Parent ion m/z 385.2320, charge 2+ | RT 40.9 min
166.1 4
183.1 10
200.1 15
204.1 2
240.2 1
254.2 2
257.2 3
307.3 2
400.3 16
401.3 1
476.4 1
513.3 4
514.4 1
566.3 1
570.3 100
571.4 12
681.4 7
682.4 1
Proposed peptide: AQGLPVGK, probability 0.99
Mods: none
Chemical formula: C34H60N10O10
Mass error: +0.1 ppm
Intensity explained: 92%
Backbone bonds with an ion: 4 of 7
Protein: Phosphoglycerate kinase (pgk, P62410)
Position in protein: 234-241
Observed mass: 768.449 Da
Explained peaks: y6 = 570.3; y4 = 400.3; b2 = 200.1; y6 iso1 = 571.4; b2-NH3 = 183.1; y7-NH3 = 681.4; y5 = 513.3; y2 = 204.1; y4 iso1 = 401.3; y7-NH3 iso1 = 682.4; y5 iso1 = 514.4

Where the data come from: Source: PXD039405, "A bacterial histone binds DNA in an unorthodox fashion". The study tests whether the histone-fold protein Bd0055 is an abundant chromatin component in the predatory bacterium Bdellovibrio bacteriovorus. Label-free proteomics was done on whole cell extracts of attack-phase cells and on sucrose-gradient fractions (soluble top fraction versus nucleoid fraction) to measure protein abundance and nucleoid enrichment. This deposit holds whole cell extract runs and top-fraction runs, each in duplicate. Proteins were digested with trypsin. The fragmentation method was CID. Fragment m/z values are accurate only to about 0.5.